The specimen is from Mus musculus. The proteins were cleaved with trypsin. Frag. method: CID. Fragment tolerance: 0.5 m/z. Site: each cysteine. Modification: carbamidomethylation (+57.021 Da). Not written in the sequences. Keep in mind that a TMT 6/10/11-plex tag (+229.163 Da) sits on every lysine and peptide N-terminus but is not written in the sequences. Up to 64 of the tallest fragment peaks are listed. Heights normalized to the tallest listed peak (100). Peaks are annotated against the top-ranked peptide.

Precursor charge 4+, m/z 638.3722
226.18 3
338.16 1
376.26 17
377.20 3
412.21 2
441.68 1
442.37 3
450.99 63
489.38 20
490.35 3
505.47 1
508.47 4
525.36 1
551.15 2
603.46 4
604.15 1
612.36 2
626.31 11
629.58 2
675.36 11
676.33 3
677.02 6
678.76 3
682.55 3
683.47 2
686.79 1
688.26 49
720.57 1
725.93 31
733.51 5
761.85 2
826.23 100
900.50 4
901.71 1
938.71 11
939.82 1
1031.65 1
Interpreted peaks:
  376.26 y1
  377.20 y1 13C
  450.99 y5^2
  489.38 y2
  490.35 y2 13C
  612.36 b6^2
  675.36 y3
  676.33 y3 13C
  677.02 b7^2
  733.51 b8^2
  826.23 b10^2
  900.50 y5
  938.71 b12^2
Peptide: KDNFFIELGQPQWLK (prob. 0.99)
Modifications: only the fixed ones; Chemical formula: C113[13C]12H191N24[15N]3O29; Precursor error: -0.7 ppm; Bonds covered: 7 of 14; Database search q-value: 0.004; Precursor neutral mass: 2549.460 Da; Residues whose order the peaks leave open: K1-I6, G9-Q10, P11-Q12